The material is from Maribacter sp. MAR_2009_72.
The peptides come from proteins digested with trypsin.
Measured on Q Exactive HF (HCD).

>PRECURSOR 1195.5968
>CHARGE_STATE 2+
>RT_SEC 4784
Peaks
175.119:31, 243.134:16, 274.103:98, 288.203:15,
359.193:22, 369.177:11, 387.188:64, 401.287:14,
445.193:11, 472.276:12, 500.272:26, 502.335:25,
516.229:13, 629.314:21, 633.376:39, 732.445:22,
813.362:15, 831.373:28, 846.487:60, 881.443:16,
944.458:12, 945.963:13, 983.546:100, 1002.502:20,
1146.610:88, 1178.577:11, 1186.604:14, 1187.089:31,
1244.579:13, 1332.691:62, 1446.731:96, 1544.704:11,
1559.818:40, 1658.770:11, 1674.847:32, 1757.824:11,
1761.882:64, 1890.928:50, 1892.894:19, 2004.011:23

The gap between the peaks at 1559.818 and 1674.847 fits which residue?
It works out to 115.029, which fits aspartate (D) (residue mass 115.027).

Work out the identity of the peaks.
y1 175.12, internal-EI 243.13, b3 274.10, y2 288.20, a4 359.19, b4-H2O 369.18, b4 387.19, y3 401.29, internal-LESD 445.19, a5 472.28, b5 500.27, y4 502.34, b6 629.31, y5 633.38, y6 732.45, b8-H2O 813.36, b8 831.37, y7 846.49, y14(2+) 881.44, b9 944.46, y15(2+) 945.96, y8 983.55, y16(2+) 1002.50, y9 1146.61, precursor-NH3(2+) 1187.09, b11 1244.58, y10 1332.69, y11 1446.73, b13 1544.70, y12 1559.82, y13 1674.85, b15 1757.82, y14 1761.88, y15 1890.93, y16 2004.01

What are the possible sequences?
{"SGEILESDINWYHNVMTLLR": "99%"}

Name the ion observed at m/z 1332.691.
Peak at m/z 1332.691, assigned y10: the last 10 residues (WYHNVMTLLR), charge 1+.

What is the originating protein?
Zinc-dependent metalloprotease (SAMN05192540_0497, A0A1H4JPF0, Maribacter dokdonensis), residues 390 to 409 (not unique: other genes encoding it, 1).

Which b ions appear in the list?
b3, b4, b5, b6, b8, b9, b11, b13 and b15.

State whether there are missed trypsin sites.
It has none.